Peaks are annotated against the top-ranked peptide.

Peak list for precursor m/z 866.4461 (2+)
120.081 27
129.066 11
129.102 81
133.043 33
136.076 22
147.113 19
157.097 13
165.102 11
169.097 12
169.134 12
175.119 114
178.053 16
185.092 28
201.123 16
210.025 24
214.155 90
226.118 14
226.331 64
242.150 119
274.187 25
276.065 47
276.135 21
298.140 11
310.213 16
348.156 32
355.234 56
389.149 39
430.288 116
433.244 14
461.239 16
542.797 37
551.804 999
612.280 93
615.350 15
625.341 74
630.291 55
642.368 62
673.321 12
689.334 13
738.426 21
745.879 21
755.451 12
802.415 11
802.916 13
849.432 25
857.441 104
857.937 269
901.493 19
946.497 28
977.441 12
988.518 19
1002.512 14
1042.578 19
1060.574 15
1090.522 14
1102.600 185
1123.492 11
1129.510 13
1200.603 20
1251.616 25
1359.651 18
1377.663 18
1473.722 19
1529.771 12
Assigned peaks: 133.043 [imm C(cam)], 136.076 [imm Y], 157.097 [int. PS-CO], 175.119 [y(1)], 185.092 [int. PS], 214.155 [a(2)], 242.150 [b(2)], 274.187 [y(2)], 276.065 [int. C(cam)D], 348.156 [int. PSY], 355.234 [b(3)], 389.149 [int. IC(cam)D], 430.288 [y(3)], 461.239 [int. PSYI], 542.797 [y(9)-H2O^2], 551.804 [y(9)^2], 612.280 [b(5)-H2O], 625.341 [y(5)-NH3], 630.291 [b(5)], 642.368 [y(5)], 673.321 [int. PSYIPD], 689.334 [y(11)^2], 738.426 [y(6)-NH3], 745.879 [y(12)^2], 755.451 [y(6)], 802.415 [y(13)^2], 802.916 [y(13)^2 isotope], 857.441 [prec-H2O^2], 857.937 [prec-NH3^2], 901.493 [y(7)-NH3], 977.441 [b(8)], 988.518 [y(8)-NH3], 1090.522 [b(9)], 1102.600 [y(9)], 1200.603 [y(10)-NH3], 1359.651 [y(11)-H2O], 1377.663 [y(11)], 1473.722 [y(12)-NH3]
Top candidate: QLIC(cam)DPSYIPDRVR, probability 0.99
Modified residues: carbamidomethylation on C4 | Calculated monoisotopic mass: 1730.8774 Da | Mass error: +0.1 ppm | Matched intensity: 84% | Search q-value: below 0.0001 | Taxon: Rattus norvegicus | Order not fixed by the main ion series: C4-D5, P6-Y8, P10-D11

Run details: Species: Rattus norvegicus. The sample: strain: Brown Norway; material: visual cortex; treatment: orchiectomy. Protein digestion was performed with trypsin. Source instrument: Orbitrap Exploris 480.